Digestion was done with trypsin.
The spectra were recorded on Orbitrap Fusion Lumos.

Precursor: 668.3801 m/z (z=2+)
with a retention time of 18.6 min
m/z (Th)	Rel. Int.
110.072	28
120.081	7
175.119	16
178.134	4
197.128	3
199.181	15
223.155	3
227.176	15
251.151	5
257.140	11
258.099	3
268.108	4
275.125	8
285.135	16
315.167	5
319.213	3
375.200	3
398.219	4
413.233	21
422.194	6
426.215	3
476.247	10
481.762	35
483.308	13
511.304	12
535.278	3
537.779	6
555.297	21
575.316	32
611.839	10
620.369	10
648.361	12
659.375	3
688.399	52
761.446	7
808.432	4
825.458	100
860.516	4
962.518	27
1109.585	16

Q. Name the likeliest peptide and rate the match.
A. LLFHHIVTAER (very high, 99%)

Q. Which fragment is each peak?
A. 110.07 [H immonium], 120.08 [F immonium], 175.12 [y1], 199.18 [a2], 223.16 [internal HI-CO], 227.18 [b2], 251.15 [internal HI], 257.14 [internal FH-CO], 275.13 [internal HH], 285.14 [internal FH], 375.20 [y3], 398.22 [internal LFH], 413.23 [y7²⁺], 422.19 [internal FHH], 476.25 [y4], 481.76 [y8²⁺], 483.31 [a4], 511.30 [b4], 535.28 [internal LFHH], 555.30 [y9²⁺], 575.32 [y5], 611.84 [y10²⁺], 620.37 [a5], 648.36 [b5], 659.38 [precursor-H2O²⁺], 688.40 [y6], 761.45 [b6], 808.43 [y7-NH3], 825.46 [y7], 860.52 [b7], 962.52 [y8], 1109.59 [y9]

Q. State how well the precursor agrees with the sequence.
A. The error is -0.2 ppm relative to the theoretical m/z of 668.3802.

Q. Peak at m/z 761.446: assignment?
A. Identity of m/z 761.446: b6 - the first 6 residues (LLFHHI), charge 1+.